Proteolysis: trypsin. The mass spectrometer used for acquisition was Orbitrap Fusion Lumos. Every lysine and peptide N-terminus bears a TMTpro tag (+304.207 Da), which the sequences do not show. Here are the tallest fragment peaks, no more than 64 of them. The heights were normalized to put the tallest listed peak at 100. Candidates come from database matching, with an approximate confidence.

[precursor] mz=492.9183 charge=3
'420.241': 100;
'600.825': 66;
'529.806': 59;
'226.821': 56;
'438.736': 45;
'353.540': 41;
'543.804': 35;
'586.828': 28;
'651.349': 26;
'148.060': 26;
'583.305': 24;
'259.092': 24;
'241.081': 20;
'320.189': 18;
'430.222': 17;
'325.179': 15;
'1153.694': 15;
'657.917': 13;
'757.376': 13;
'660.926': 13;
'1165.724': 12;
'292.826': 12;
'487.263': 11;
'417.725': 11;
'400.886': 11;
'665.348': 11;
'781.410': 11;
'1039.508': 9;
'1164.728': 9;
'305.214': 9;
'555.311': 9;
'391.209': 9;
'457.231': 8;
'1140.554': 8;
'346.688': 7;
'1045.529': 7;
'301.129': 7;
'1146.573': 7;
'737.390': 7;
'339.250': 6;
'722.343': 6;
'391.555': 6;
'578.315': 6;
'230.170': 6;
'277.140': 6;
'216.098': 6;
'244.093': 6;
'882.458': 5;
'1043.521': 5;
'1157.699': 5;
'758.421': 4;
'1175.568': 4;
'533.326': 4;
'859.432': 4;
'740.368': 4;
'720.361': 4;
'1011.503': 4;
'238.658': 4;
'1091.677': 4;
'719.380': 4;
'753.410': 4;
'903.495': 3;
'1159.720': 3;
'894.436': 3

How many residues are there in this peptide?
It contains 9 residues.

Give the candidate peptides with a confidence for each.
DYHRPINEE - almost certain, 99%

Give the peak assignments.
148.060 y1, 216.098 internal NE-CO, 244.093 internal NE, 259.092 y2-H2O, 301.129 internal YH, 305.214 whole tag, 420.241 b1, 430.222 b4-NH3²⁺, 438.736 b4²⁺, 457.231 internal YHR, 487.263 b5²⁺, 543.804 b6²⁺, 555.311 a2, 583.305 b2, 600.825 b7²⁺, 665.348 b8²⁺, 720.361 b3, 757.376 y6, 859.432 b4-NH3, 894.436 y7, 1039.508 y8-H2O

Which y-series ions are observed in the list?
y1, y6 and y7.

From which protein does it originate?
Inner membrane protein YgaP-like transmembrane domain-containing protein (Bd2888, Q6MJ94), residues 60 to 68.